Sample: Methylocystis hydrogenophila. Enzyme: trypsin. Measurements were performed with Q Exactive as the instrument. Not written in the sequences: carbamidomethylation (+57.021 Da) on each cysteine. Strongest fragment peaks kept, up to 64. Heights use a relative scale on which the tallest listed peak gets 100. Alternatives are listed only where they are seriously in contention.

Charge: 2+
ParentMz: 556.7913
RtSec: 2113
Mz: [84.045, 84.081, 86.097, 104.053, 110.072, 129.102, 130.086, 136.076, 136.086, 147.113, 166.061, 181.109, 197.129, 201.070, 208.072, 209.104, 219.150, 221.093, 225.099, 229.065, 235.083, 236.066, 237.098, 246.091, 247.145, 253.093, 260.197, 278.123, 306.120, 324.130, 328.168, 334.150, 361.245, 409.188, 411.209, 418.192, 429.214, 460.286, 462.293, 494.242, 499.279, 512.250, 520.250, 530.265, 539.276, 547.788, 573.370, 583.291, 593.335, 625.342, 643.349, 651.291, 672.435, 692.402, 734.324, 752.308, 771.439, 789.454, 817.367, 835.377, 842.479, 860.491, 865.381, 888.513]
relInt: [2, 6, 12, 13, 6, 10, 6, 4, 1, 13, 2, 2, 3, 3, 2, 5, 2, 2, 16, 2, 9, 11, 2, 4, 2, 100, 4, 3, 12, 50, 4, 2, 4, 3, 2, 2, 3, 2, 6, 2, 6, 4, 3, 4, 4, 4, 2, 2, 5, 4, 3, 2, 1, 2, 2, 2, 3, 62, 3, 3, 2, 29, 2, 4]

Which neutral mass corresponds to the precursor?
1111.568 Da, the result of (m/z minus 1.00728) times 2.

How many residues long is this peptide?
Number of residues: 10.

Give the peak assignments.
y1 (147.11), y2 (260.20), y3 (361.25), y4 (462.29), y5 (593.34), y6 (692.40), y7 (789.45), y8 (860.49), y9++ (499.28), b2 (253.09), b3 (324.13), b5 (520.25), b6 (651.29), y1-H2O (129.10), y1-NH3 (130.09), y7-H2O (771.44), y8-H2O (842.48), b2-H2O (235.08), b3-H2O (306.12), b7-H2O (734.32), b8-H2O (835.38), b8-H2O++ (418.19), a2 (225.10), prec-H2O++ (547.79), int(HA-CO) (181.11), int(PV) (197.13), int(HA) (209.10), int(PVM) (328.17), int(PVMT) (429.21), int(PVMTT) (530.27), int(PVMTTL) (643.35), Imm-K-NH3 (84.08), Imm-L/I (86.10), Imm-M (104.05), Imm-H (110.07)

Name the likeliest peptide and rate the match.
DHAPVMTTLK [99%]

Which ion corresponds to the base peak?
The peak at m/z 253.093 comes from b2, that is, the first 2 residues (DH), charge 1+.

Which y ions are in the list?
y1, y2, y3, y4, y5, y6, y7, y8 and y9.